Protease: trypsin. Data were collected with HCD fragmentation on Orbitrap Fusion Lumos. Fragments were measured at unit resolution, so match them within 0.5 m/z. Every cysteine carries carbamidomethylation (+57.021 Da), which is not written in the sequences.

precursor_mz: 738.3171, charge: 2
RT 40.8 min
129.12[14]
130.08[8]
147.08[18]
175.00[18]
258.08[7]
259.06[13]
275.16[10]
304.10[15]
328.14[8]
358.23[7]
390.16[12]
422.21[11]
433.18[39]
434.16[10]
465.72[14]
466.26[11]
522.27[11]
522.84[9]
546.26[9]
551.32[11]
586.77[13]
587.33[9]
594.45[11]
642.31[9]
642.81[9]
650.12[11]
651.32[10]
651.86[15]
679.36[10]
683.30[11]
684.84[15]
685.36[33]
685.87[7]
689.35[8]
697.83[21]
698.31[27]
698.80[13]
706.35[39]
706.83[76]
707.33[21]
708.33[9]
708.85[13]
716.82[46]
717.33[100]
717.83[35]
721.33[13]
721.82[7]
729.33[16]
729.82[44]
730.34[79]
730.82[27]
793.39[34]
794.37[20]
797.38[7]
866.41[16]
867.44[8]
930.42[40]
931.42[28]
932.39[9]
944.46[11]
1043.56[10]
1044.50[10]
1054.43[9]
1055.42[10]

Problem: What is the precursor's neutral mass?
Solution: Neutral mass: 1474.620 Da; formula: (m/z − 1.00728) × 2.

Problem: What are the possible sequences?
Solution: {"(+43.01)-MEELHNQEM(+15.99)QK": "90%"}

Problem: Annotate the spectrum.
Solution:
y1-H2O 129.12
y1 or a1 147.08
b1 175.00
y2-NH3 258.08
y2 275.16
b2 304.10
y3 422.21
b3 433.18
b3 isotope 434.16
y7++ 465.72
y8++ 522.27
b4 546.26
y4 551.32
y9++ 586.77
y5 679.36
b5 683.30
precursor-H2O++ 729.33
y6 793.39
y6 isotope 794.37
b6 797.38
y7 930.42
y7 isotope 931.42
y8 1043.56
b8 1054.43

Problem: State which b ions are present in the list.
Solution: b1, b2, b3, b4, b5, b6 and b8.

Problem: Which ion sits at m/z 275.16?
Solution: Peak m/z 275.16 -> y2: the last 2 residues (QK), charge 1+.

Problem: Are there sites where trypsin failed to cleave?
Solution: No.

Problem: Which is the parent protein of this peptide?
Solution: Splicing factor, proline- and glutamine-rich (SFPQ, P23246), residues 549 to 559.